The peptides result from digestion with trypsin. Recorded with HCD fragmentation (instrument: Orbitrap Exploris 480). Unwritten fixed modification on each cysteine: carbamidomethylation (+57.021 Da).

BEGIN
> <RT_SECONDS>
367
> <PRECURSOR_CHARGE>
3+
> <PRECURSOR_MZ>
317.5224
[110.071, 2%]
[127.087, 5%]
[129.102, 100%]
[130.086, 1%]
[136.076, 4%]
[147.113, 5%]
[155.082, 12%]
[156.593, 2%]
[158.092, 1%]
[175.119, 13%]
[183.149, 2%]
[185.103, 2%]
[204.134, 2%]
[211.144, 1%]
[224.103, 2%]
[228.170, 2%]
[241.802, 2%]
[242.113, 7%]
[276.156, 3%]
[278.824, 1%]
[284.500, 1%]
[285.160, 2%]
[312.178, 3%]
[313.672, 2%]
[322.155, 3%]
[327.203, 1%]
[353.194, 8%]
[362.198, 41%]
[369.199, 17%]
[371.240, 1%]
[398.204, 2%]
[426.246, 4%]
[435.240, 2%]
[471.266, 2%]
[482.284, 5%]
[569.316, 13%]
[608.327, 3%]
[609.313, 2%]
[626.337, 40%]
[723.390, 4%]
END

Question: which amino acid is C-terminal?
Arginine [R].

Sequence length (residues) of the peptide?
The peptide is 9 residues long.

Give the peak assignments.
- 175.119: y1
- 312.178: y2
- 156.593: y2^2
- 369.199: y3
- 185.103: y3^2
- 482.284: y4
- 569.316: y5
- 285.160: y5^2
- 626.337: y6
- 313.672: y6^2
- 723.390: y7
- 362.198: y7^2
- 241.802: y7^3
- 426.246: y8^2
- 284.500: y8^3
- 228.170: b2
- 158.092: y1-NH3
- 276.156: y5-H2O^2
- 608.327: y6-H2O
- 609.313: y6-NH3
- 353.194: y7-H2O^2
- 211.144: b2-NH3
- 127.087: int(PG-CO)
- 155.082: int(PG)
- 224.103: int(PGS-H2O)
- 242.113: int(PGS)
- 110.071: imm(H)

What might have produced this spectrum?
VKPGSLGHR [secure, 99%]